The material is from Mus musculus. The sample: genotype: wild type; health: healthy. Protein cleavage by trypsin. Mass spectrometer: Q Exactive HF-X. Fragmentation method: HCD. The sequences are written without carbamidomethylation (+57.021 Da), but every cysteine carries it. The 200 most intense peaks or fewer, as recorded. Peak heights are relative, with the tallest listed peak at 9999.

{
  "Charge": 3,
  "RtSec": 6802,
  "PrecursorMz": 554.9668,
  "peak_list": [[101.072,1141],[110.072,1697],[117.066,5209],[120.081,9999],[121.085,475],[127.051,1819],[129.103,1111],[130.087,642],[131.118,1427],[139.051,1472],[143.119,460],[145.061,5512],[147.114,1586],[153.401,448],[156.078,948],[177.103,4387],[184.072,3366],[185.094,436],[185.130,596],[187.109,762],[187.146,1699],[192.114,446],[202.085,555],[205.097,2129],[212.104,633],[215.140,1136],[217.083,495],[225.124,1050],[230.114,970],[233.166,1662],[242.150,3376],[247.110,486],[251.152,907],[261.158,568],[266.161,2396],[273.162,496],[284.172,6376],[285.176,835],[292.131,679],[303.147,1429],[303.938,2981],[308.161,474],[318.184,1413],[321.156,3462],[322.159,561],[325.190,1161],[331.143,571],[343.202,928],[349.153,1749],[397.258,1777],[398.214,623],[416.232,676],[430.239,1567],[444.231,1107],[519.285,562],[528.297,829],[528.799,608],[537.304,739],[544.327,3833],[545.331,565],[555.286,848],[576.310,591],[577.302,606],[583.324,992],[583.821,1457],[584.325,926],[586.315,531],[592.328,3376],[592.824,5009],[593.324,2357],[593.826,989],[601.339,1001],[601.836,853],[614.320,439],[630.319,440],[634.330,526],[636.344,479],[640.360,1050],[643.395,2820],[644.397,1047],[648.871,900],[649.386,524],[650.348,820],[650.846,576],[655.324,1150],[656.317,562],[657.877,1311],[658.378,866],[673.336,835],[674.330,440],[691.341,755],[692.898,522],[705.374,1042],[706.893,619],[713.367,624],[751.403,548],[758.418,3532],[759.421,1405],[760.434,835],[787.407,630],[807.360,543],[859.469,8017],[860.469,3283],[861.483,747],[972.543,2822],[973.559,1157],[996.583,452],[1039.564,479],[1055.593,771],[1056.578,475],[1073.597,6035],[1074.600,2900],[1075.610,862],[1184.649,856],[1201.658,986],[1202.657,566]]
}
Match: GSGFIQTLTDVFIHK (secure)
Mods: none
Formula: C77H119N19O22
Theoretical neutral mass: 1661.8777 Da
Error: +0.5 ppm
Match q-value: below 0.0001
Protein: Caspase-14 (Casp14, O89094)
Protein positions: 199-213
Species: Mus musculus
Observed mass: 1661.879 Da
What each peak is: [(120.081, "F immonium"), (859.469, "y7"), (284.172, "y2"), (1073.597, "y9"), (145.061, "b2"), (117.066, "a2"), (592.824, "y10-NH3++"), (177.103, "int. GF-CO"), (544.327, "y4"), (758.418, "y6"), (321.156, "a4"), (242.150, "int. IQ"), (592.328, "y10-H2O++"), (184.072, "b3-H2O"), (860.469, "y7 isotope"), (1074.600, "y9 isotope"), (972.543, "y8"), (643.395, "y5"), (266.161, "y2-H2O"), (593.324, "y10-NH3++ isotope"), (205.097, "int. GF"), (127.051, "b2-H2O"), (397.258, "y3"), (349.153, "b4"), (187.146, "int. TL-CO"), (110.072, "H immonium"), (233.166, "int. FI-CO"), (147.114, "y1"), (430.239, "y7++"), (318.184, "int. GFI"), (759.421, "y6 isotope"), (657.877, "y11++"), (101.072, "Q immonium"), (215.140, "int. TL"), (129.103, "y1-H2O"), (444.231, "b5-H2O"), (644.397, "y5 isotope"), (601.339, "y10++"), (593.826, "y10-NH3++ 2nd isotope"), (1201.658, "y10"), (230.114, "int. QT"), (251.152, "int. IH"), (648.871, "y11-H2O++"), (658.378, "y11++ isotope"), (1075.610, "y9 2nd isotope"), (1184.649, "y10-NH3"), (601.836, "y10++ isotope"), (673.336, "b7-H2O"), (285.176, "y2 isotope"), (528.297, "y9-H2O++"), (1055.593, "y9-H2O"), (691.341, "b7"), (537.304, "y9++"), (292.131, "int. SGF"), (130.087, "y1-NH3"), (212.104, "int. QT-H2O"), (787.407, "b8-NH3"), (528.799, "y9-H2O++ isotope"), (331.143, "b4-H2O"), (261.158, "int. FI"), (1202.657, "y10 isotope"), (545.331, "y4 isotope"), (322.159, "a4 isotope"), (202.085, "b3"), (751.403, "y13-NH3++"), (217.083, "int. TD"), (121.085, "F immonium isotope"), (1056.578, "y9-NH3")]